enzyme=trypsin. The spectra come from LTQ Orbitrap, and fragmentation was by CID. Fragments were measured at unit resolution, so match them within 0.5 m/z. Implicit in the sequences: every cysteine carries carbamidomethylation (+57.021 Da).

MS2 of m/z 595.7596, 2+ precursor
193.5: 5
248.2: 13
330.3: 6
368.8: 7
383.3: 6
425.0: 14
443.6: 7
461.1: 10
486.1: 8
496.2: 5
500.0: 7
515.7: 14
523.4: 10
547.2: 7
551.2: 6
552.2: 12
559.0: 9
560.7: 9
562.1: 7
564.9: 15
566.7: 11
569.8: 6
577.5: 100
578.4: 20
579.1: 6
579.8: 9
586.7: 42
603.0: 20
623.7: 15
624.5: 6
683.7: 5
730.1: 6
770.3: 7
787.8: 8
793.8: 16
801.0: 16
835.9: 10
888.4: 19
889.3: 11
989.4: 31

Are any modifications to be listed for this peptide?
Negative.

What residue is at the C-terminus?
R = arginine.

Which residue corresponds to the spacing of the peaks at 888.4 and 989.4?
Gap: 101.0 | Match: threonine (T) | Residue mass: 101.0

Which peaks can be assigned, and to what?
586.7	precursor-18^2
989.4	y8
888.4	y7
889.3	y7 isotope
461.1	b5
486.1	y8-18^2
730.1	y5

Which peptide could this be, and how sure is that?
NSTSAYDNYR - very strong, 99%

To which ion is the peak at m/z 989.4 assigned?
That peak, m/z 989.4, is y8: the last 8 residues (TSAYDNYR), charge 1+.

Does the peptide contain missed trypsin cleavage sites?
Missed sites: 0.

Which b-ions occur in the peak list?
b5.